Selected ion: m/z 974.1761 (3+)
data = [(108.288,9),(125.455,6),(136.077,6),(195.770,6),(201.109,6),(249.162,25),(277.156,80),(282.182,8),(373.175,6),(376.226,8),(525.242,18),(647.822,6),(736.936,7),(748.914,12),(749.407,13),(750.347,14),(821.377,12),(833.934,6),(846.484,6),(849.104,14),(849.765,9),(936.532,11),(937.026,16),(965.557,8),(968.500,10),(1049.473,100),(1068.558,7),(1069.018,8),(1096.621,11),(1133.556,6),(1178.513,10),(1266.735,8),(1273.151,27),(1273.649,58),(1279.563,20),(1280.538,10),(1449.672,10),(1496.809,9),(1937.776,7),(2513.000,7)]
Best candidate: YLVPLAKGEKMGALGLTEPMAGSDASGTR
Probability: 0.90
Mods: none
Mass error: +7.9 ppm
Backbone bonds with an ion: 8 of 28
From protein: Acyl-CoA dehydrogenase (DEACI_1119, A0A8S0XAY4)
Location: 110-138
Organism: Acididesulfobacillus acetoxydans
Measured neutral mass: 2919.506 Da
Peak identities: imm Y 136.077; a2 249.162; b2 277.156; internal PLA 282.182; b3 376.226; y11^2 525.242; y8 750.347; y9 821.377; y26^3 849.104; b18^2 936.532; b18^2 isotope 937.026; parent-NH3^3 968.500; y11 1049.473; y12 1178.513; y26^2 1273.151; y26^2 isotope 1273.649; y13 1279.563; y15 1449.672

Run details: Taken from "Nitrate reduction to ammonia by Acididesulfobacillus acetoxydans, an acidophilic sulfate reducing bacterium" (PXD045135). Sample source (organism): Acididesulfobacillus acetoxydans. The sample: strain: DSM 29876; material: cells; medium: anoxic basal medium with glycerol and yeast extract; time: mid-exponential phase; treatment: sulfate as electron acceptor (20 mM sulfate). Digestion protease: trypsin. Instrument: Orbitrap Exploris 480 (fragmentation by HCD).